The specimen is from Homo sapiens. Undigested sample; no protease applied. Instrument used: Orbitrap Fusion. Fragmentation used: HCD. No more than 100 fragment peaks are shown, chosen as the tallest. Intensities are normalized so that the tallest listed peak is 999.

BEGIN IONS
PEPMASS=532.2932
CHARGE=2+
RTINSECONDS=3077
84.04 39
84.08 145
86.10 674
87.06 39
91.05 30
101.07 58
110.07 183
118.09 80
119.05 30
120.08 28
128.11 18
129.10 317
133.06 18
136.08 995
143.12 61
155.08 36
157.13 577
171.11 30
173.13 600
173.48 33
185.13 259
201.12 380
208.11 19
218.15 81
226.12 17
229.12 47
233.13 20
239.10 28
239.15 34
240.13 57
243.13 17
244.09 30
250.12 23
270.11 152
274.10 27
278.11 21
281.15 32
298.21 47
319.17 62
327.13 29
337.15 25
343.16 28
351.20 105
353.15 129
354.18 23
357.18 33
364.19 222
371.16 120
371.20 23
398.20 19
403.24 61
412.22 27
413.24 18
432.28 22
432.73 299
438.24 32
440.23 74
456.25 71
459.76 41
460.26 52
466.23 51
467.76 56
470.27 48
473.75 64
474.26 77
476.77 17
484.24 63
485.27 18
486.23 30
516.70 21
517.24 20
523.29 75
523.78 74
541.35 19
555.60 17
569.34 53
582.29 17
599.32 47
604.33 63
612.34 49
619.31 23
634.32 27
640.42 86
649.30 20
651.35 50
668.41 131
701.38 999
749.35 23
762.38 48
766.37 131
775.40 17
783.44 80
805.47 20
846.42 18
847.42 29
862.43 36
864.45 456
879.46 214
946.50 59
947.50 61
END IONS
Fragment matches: immonium Q-NH3 84.04, immonium K-NH3 84.08, immonium L/I 86.10, immonium N 87.06, immonium Q 101.07, y1 118.09, immonium Y 136.08, a2 157.13, b2 185.13, y2 281.15, b3 298.21, internal LDQ 357.18, internal QKN 371.20, b4 413.24, y7++ 440.23, b8++ 473.75, b8++ iso1 474.26, internal LDQK 485.27, internal DQKN 486.23, y4 523.29, prec-NH3++ 523.78, y5-NH3 634.32, y5 651.35, y6-NH3 749.35, y6 766.37, b7 783.44, y7-NH3 862.43, y7 879.46, b8 946.50, b8 iso1 947.50
Best candidate: AILDQKNYV, 0.99
Mods: none | Calculated monoisotopic mass: 1062.5710 Da | Error: +0.8 ppm | Explained intensity: 40% | Bond coverage: 6 of 8 | Observed mass: 1062.572 Da | Stretches of unproven order: A1-I2, K6-N7
Further peaks fit a co-eluting peptide: SLYPGDTIKA (2+), giving b2 201.12, y2 218.15, b3 364.19, y4 432.28, y6 604.33, y7 701.38, b8 847.42, y8 864.45